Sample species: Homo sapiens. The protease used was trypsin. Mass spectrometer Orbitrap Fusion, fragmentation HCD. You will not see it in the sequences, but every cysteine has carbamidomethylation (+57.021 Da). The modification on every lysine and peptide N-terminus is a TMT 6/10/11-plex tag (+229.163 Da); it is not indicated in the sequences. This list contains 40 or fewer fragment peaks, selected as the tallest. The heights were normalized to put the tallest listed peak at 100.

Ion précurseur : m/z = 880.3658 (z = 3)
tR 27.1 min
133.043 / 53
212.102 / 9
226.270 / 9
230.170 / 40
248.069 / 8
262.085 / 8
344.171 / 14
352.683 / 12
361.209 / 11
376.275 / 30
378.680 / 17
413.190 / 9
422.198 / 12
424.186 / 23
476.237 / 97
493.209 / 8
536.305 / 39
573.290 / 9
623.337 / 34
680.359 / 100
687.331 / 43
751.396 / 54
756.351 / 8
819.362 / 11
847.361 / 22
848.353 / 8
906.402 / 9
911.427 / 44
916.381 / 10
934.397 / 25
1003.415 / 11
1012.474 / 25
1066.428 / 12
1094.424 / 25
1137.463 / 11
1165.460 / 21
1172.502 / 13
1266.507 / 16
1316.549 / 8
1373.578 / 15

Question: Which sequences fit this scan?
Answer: MDPNCSCATGGSCTCAGSCK
ID confidence: confident, 99%

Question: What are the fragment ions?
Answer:
| m/z | ion |
|---|---|
| 376.275 | y(1) |
| 536.305 | y(2) |
| 623.337 | y(3) |
| 680.359 | y(4) |
| 751.396 | y(5) |
| 911.427 | y(6) |
| 1012.474 | y(7) |
| 1172.502 | y(8) |
| 1316.549 | y(10) |
| 1373.578 | y(11) |
| 361.209 | b(1) |
| 476.237 | b(2) |
| 573.290 | b(3) |
| 687.331 | b(4) |
| 847.361 | b(5) |
| 934.397 | b(6) |
| 1094.424 | b(7) |
| 1165.460 | b(8) |
| 1266.507 | b(9) |
| 916.381 | b(6)-H2O |
| 819.362 | a(5) |
| 906.402 | a(6) |
| 1066.428 | a(7) |
| 1137.463 | a(8) |
| 212.102 | PN internal |
| 248.069 | CS internal |
| 262.085 | CT internal |
| 133.043 | Imm-C(cam) |
| 230.170 | whole tag |

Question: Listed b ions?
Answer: b1, b2, b3, b4, b5, b6, b7, b8 and b9.

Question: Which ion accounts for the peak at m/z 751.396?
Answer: What appears at m/z 751.396 is y(5), namely the last 5 residues (AGSCK), charge 1+.

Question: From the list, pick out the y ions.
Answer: y1, y2, y3, y4, y5, y6, y7, y8, y10 and y11.